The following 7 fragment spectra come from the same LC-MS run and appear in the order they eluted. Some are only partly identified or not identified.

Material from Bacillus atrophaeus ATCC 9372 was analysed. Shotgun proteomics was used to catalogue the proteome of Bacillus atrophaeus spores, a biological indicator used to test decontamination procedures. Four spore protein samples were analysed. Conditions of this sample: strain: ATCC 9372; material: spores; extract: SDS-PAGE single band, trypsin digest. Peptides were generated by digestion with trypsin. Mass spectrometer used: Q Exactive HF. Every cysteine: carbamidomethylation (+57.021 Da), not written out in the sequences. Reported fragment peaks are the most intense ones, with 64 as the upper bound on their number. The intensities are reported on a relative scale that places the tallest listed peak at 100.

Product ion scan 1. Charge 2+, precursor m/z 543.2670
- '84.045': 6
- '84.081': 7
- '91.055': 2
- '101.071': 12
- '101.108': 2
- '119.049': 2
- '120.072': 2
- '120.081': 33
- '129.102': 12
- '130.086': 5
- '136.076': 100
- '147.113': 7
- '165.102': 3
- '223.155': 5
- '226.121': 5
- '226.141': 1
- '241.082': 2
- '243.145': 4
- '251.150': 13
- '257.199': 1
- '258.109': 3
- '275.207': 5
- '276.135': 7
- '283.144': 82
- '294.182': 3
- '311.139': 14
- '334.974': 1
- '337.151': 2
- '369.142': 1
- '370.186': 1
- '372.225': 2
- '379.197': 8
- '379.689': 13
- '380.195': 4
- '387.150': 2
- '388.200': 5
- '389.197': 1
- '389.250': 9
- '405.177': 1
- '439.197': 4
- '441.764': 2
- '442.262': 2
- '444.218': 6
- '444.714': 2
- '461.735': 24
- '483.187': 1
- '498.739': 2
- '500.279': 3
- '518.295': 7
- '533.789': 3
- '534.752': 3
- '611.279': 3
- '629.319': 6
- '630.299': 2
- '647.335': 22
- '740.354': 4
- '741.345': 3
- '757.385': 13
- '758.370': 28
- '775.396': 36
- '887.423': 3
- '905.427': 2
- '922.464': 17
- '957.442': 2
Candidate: YFQEENKK
Confidence in the match: almost certain
Mods: none
Bond coverage: 7 of 7
Marked peaks:
ion	m/z
immonium Y	136.076
a2	283.144
y6	775.396
immonium F	120.081
y6-NH3	758.370
y7++	461.735
y5	647.335
y7	922.464
b2	311.139
y6-NH3++	379.689
y6-H2O	757.385
y1-H2O	129.102
immonium Q	101.071
y3	389.250
y6-H2O++	379.197
y4	518.295
immonium K-NH3	84.081
FQ internal	276.135
y1	147.113
y5-H2O	629.319
immonium E-H2O	84.045
y2	275.207
y6++	388.200
y1-NH3	130.086
b3	439.197
NK internal	243.145
QE internal	258.109
y4-H2O	500.279
precursor-NH3++	534.752
y7-NH3	905.427
immonium K	101.108
QEE internal	387.150
y3-NH3	372.225
QEE-H2O internal	369.142
y2-H2O	257.199
FQE internal	405.177

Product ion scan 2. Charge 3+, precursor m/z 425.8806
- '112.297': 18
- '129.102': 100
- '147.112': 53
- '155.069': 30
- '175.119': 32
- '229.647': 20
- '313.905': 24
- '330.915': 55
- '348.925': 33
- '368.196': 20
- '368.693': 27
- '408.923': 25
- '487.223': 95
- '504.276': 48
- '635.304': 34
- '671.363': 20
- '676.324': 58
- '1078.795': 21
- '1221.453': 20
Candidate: SRNEIGDETVR
Confidence in the match: highly likely
Mods: none
Bond coverage: 4 of 10
Marked peaks:
ion	m/z
b4	487.223
y6	676.324
y4	504.276
y1	175.119

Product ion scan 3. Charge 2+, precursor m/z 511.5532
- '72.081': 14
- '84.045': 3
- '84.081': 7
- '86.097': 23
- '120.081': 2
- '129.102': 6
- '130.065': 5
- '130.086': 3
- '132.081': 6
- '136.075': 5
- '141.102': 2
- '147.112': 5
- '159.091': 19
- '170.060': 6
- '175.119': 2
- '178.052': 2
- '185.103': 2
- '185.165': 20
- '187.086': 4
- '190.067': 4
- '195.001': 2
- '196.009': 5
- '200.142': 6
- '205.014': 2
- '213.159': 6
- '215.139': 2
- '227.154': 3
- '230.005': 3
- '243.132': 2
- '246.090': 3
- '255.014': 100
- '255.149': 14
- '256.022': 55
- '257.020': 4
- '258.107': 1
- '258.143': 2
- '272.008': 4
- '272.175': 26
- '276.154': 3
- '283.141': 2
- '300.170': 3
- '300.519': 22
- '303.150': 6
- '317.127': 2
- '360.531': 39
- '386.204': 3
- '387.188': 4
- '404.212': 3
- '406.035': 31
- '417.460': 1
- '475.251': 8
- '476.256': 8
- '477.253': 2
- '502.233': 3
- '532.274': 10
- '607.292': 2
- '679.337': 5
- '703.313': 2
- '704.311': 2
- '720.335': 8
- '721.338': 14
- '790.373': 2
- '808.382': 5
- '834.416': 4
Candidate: none found

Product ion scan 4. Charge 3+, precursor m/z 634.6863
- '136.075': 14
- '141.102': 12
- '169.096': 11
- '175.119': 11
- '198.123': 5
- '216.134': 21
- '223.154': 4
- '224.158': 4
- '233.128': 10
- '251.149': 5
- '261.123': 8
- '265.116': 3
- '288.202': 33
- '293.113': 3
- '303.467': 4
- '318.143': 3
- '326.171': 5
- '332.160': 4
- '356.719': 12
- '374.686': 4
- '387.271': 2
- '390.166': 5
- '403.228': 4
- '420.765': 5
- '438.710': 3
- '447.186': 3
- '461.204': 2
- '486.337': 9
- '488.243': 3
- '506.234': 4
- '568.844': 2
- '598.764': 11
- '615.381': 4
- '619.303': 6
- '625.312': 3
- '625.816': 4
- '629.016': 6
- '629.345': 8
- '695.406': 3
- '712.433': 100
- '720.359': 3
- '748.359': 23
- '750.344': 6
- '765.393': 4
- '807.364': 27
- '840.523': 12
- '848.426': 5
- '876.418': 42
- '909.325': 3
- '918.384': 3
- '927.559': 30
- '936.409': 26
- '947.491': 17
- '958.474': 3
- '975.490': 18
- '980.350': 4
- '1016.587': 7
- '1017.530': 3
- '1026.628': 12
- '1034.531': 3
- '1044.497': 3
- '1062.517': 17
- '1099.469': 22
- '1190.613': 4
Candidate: REGYELQVSKPEVIVR
Confidence in the match: almost certain
Mods: none
Bond coverage: 11 of 15
Marked peaks:
ion	m/z
y6	712.433
b7	876.418
y8	927.559
b6	748.359
SK internal	216.134
b8	975.490
b9	1062.517
a8	947.491
immonium Y	136.075
y7	840.523
y9	1026.628
y6++	356.719
y1	175.119
y4	486.337
precursor-NH3+++	629.016
SK-H2O internal	198.123
PEV internal	326.171
y7++	420.765
a7	848.426
b10	1190.613
y5	615.381
b4	506.234
b6++	374.686
YE-CO internal	265.116
b9-H2O	1044.497
b7++	438.710
y6-NH3	695.406
b5++	318.143
YE internal	293.113
b8++	488.243
y10-H2O++	568.844
y3	387.271
Another precursor seems to contribute: APYEGMTDDIR (2+, m/z 634.28): b2 169.096, y2 288.202, b3 332.160, y3 403.228, b4 461.204, y5 619.303, y6 750.344, y7 807.364, y8 936.409, y9 1099.469

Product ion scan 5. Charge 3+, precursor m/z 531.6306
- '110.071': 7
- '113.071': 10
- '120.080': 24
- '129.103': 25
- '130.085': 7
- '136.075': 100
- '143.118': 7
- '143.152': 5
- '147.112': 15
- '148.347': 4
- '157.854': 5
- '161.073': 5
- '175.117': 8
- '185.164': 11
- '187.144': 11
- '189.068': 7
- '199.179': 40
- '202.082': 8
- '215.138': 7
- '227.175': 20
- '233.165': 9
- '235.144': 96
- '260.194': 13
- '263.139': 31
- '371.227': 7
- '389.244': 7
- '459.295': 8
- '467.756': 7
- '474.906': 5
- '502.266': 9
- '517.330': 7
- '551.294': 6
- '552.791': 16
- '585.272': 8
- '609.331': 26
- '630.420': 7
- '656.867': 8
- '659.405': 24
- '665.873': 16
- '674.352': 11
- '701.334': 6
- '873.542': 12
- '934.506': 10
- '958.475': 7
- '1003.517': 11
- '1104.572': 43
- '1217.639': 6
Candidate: YVILTDEELKELK
Confidence in the match: almost certain
Mods: none
Bond coverage: 9 of 12
Marked peaks:
ion	m/z
immonium Y	136.075
a2	235.144
y9	1104.572
IL-CO internal	199.179
b2	263.139
y10++	609.331
y1-H2O	129.103
IL internal	227.175
y9++	552.791
y11++	665.873
y1	147.112
y2	260.194
y8	1003.517
LT-CO internal	187.144
y8++	502.266
y11-H2O++	656.867
LT internal	215.138
y1-NH3	130.085
y5	630.420
y4	517.330
y3	389.244
y3-H2O	371.227
y10	1217.639

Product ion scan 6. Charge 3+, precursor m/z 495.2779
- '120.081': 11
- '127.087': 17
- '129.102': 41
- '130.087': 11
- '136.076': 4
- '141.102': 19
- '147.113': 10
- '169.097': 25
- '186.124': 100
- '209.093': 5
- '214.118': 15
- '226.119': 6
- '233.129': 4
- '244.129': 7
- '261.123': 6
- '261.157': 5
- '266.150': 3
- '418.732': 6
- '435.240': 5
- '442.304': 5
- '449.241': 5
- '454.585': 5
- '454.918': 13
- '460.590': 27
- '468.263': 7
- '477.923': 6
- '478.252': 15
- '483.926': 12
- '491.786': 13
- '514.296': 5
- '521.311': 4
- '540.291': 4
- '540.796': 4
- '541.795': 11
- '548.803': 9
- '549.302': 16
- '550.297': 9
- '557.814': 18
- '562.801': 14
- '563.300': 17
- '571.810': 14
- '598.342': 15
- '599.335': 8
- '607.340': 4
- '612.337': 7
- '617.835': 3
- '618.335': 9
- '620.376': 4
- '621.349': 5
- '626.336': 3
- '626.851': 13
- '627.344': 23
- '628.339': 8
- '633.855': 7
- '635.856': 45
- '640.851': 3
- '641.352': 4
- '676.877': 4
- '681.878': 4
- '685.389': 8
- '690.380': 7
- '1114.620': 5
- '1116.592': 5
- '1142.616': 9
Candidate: unidentified

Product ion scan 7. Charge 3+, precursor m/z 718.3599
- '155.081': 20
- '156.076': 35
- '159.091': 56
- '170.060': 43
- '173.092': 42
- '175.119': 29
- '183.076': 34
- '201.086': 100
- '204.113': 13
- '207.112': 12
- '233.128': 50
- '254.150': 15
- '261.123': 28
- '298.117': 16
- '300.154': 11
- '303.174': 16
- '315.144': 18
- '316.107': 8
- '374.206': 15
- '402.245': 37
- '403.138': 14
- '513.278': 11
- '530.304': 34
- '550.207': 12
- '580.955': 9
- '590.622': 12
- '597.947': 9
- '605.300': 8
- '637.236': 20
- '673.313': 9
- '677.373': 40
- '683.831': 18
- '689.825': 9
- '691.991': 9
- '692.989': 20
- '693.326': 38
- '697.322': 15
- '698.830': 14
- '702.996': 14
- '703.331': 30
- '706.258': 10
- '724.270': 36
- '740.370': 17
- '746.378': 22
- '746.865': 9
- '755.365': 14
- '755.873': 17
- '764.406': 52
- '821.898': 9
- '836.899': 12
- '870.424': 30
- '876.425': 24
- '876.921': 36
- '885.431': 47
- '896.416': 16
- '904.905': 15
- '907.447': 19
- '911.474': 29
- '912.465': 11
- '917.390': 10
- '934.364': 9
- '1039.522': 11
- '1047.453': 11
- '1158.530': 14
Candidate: no confident match